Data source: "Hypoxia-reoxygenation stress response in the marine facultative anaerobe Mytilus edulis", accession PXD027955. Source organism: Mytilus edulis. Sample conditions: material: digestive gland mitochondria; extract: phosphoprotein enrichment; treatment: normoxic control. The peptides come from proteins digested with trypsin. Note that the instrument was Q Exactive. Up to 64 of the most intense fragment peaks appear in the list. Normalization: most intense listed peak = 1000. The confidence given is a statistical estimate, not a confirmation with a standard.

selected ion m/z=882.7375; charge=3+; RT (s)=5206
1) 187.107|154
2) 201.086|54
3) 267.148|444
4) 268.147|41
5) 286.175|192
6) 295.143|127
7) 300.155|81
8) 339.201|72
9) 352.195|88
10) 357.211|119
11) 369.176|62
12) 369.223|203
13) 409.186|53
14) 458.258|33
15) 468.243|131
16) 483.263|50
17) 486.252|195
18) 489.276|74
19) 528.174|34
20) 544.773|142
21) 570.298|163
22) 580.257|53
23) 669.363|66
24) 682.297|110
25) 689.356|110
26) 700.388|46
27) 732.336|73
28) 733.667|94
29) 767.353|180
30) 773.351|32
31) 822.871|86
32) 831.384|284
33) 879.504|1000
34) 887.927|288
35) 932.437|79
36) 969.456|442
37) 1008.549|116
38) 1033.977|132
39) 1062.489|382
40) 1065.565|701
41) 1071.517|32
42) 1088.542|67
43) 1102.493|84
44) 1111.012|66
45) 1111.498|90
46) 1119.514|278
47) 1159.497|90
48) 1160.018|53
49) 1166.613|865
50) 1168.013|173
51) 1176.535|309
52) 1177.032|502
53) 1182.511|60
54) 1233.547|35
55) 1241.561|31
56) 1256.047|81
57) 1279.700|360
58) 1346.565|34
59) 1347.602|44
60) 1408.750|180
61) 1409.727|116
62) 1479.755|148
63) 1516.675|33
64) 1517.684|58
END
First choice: FFNNGEYIQAVC(cam)DRNEAENISR (prob. 0.99)
Mods: carbamidomethylation on C12
Theoretical neutral mass: 2645.1929 Da
Matched intensity: 42%
Bond coverage: 13 of 21
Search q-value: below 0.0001
Observed mass: 2645.191 Da
Assigned peaks: [(489.276, "y4+"), (689.356, "y6+"), (932.437, "y8+"), (1088.542, "y9+"), (544.773, "y9++"), (682.297, "y11++"), (767.353, "y13++"), (831.384, "y14++"), (887.927, "y15++"), (969.456, "y16++"), (1033.977, "y17++"), (1062.489, "y18++"), (1119.514, "y19++"), (1176.535, "y20++"), (295.143, "b2+"), (409.186, "b3+"), (1071.517, "y9-NH3+"), (1346.565, "y11-NH3+"), (1516.675, "y13-NH3+"), (822.871, "y14-NH3++"), (1168.013, "y20-NH3++"), (1241.561, "y21-NH3++"), (267.148, "a2+"), (1177.032, "y20++ isotope"), (1517.684, "y13-NH3+ isotope")]